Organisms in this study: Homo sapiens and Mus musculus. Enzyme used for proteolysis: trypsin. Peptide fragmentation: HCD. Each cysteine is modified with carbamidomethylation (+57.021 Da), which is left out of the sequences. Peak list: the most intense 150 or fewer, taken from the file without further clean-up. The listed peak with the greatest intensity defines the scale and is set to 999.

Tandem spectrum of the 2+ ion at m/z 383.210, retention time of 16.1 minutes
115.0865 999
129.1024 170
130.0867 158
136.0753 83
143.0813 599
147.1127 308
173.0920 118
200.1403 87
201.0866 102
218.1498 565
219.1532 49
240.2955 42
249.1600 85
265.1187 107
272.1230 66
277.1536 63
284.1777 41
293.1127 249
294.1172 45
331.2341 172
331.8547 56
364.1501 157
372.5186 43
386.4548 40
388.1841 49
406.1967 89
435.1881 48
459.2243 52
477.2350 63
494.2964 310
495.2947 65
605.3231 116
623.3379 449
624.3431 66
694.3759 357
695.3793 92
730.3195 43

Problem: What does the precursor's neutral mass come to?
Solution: 764.405 Da, obtained as 2 × (m/z − 1.00728).

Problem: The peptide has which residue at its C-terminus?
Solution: Lysine (K).

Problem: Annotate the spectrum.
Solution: [(147.1127, "y1+ +K"), (218.1498, "y2+ +A"), (331.2341, "y3+ +I"), (494.2964, "y4+ +Y"), (623.3379, "y5+ +E"), (694.3759, "y6+ +A"), (143.0813, "b2+ +AA"), (272.1230, "b3+ +E"), (435.1881, "b4+ +Y"), (129.1024, "y1-H2O+"), (130.0867, "y1-NH3+"), (200.1403, "y2-H2O+"), (605.3231, "y5-H2O+"), (115.0865, "a2+"), (173.0920, "internal AE-CO"), (201.0866, "internal AE"), (249.1600, "internal YI-CO"), (265.1187, "internal EY-CO"), (277.1536, "internal YI"), (293.1127, "internal EY"), (364.1501, "internal AEY"), (388.1841, "internal EYI-H2O"), (406.1967, "internal EYI"), (477.2350, "internal AEYI"), (136.0753, "Imm-Y"), (219.1532, "y2+ M+1"), (294.1172, "internal EY M+1"), (624.3431, "y5+ M+1"), (695.3793, "y6+ M+1")]

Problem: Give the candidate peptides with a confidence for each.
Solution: AAEYIAK
Assignment confidence: confident
Other possibilities: none in contention

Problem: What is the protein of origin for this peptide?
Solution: N-chimaerin (CHN1, P15882, Homo sapiens), residues 130 to 136; number of other genes with the same peptide: 2.

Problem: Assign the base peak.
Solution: mz=115.0865; ion=a2+; description=the first 2 residues (AA), charge 1+, minus CO